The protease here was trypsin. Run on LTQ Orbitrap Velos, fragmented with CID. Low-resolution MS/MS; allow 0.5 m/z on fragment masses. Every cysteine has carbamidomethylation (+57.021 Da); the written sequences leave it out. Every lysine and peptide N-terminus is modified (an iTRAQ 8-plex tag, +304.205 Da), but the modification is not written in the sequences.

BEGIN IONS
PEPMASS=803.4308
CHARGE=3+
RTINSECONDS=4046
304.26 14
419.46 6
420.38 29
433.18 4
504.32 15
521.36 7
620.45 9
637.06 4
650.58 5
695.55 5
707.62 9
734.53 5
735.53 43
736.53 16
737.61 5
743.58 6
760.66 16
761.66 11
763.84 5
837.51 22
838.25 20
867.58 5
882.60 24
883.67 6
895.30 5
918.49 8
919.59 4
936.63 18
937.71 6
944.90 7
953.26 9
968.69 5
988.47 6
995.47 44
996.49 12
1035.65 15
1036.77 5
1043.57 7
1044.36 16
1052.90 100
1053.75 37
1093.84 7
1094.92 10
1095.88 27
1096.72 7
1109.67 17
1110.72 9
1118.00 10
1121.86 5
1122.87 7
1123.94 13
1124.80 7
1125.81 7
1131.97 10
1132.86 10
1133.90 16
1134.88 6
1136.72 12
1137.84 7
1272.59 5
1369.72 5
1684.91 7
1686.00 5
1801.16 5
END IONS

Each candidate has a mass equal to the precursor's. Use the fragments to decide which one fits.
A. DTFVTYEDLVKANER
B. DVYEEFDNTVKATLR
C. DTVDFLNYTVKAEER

C

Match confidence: 99%
Annotated peaks:
304.26  y2
420.38  b1
433.18  y3
504.32  y4
521.36  b2
620.45  b3
637.06  b8²⁺
650.58  y8²⁺
707.62  y9²⁺
735.53  b4
736.53  b4+i
837.51  y11²⁺
882.60  b5
883.67  b5+i
895.30  y12²⁺
936.63  y5
937.71  y5+i
953.26  b11²⁺
995.47  y14²⁺
1035.65  y6
1036.77  y6+i
1044.36  b13-H2O²⁺
1052.90  b13²⁺
1109.67  b7
1110.72  b7+i
1118.00  b14²⁺
1136.72  y7
1137.84  y7+i
1272.59  b8